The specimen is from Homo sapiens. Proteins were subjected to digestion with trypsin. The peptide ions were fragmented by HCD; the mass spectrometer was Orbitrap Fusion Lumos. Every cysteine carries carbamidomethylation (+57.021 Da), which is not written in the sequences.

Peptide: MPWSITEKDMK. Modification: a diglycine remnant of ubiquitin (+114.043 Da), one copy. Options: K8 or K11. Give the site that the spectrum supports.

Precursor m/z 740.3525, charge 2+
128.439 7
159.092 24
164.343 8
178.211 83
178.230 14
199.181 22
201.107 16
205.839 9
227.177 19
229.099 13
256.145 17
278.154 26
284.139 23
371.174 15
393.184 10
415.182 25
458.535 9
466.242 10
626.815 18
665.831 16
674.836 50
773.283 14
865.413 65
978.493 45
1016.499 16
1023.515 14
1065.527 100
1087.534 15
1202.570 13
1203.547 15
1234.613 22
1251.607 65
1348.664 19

On the basis of y2 at 278.154, b8 at 1087.534 and b9 at 1202.570, the site that fits is K8, not K11. Site: K8. Peptide: MPWSITEK[GG]DMK.

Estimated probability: 98%
Ion assignments: y8 at 1065.527 | y6 at 865.413 | y9 at 1251.607 | y10 2+ at 674.836 | y7 at 978.493 | y2 at 278.154 | b3 at 415.182 | immonium W at 159.092 | int(PW) at 284.139 | y10 at 1348.664 | int(PW-CO) at 256.145 | a2 at 201.107 | y10-H2O 2+ at 665.831 | b8 at 1087.534 | int(PWS) at 371.174 | b9 at 1202.570 | b2 at 229.099 | y3 at 393.184